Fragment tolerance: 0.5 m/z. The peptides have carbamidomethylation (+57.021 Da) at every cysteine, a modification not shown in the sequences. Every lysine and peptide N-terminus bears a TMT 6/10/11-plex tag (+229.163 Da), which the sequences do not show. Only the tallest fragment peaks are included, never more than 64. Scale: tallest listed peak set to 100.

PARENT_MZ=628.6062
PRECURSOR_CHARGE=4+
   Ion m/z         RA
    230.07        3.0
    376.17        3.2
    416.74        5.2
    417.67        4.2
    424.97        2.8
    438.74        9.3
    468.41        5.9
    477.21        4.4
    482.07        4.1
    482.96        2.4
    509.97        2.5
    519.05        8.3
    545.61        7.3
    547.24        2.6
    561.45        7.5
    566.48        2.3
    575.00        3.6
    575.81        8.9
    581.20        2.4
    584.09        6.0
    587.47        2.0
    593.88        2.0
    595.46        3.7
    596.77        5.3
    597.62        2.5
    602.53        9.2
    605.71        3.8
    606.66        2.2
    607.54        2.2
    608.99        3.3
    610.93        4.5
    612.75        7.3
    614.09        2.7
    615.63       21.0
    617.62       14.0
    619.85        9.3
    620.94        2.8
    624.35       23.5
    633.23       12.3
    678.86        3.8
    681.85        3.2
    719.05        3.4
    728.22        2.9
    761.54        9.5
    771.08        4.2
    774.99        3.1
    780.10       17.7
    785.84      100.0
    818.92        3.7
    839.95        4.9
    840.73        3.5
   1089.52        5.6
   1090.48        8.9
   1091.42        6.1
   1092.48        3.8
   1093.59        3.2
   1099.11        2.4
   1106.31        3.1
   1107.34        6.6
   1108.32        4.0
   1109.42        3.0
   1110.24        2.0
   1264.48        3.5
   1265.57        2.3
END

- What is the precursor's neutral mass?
  2510.396 Da, obtained as 4 × (m/z − 1.00728).

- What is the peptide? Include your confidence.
  - CKESWDPNTTKTK, 0.99

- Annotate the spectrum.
  376.17  y1+
438.74  b3++
477.21  y2+
519.05  y5++
575.81  y6++ or b5++
615.63  y7-H2O++
633.23  b6++
774.99  y9++
780.10  b9-H2O++

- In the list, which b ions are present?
  b3 and b6.